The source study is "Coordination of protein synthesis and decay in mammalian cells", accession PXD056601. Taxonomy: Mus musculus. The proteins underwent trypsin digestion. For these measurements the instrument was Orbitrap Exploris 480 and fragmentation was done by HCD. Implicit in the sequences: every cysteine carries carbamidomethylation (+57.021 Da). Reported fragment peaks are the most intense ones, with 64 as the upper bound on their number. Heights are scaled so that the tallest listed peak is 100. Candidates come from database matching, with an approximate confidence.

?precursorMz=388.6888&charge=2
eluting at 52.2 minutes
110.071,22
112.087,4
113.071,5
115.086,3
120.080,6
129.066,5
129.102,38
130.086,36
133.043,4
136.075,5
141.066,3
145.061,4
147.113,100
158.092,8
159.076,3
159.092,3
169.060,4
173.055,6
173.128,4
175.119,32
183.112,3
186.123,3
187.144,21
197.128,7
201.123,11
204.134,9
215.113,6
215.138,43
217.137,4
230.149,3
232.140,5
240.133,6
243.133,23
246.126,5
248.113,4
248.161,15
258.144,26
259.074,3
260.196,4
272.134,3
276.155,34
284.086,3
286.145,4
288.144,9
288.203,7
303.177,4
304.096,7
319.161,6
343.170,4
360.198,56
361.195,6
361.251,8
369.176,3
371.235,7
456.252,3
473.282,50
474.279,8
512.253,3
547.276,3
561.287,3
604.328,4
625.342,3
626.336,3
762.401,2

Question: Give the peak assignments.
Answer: y1 +R (175.119), y2 +G (232.140), y3 +A (303.177), y4 +G (360.198), y5 +L (473.282), y6 +M (604.328), b2 +DG (173.055), b3 +M (304.096), y1-NH3 (158.092), y2-NH3 (215.113), y4-NH3 (343.170), y5-NH3 (456.252), a2 (145.061), Imm-R-NH3 (112.087)

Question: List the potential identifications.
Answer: DGMLGAGR
Reliability: near certain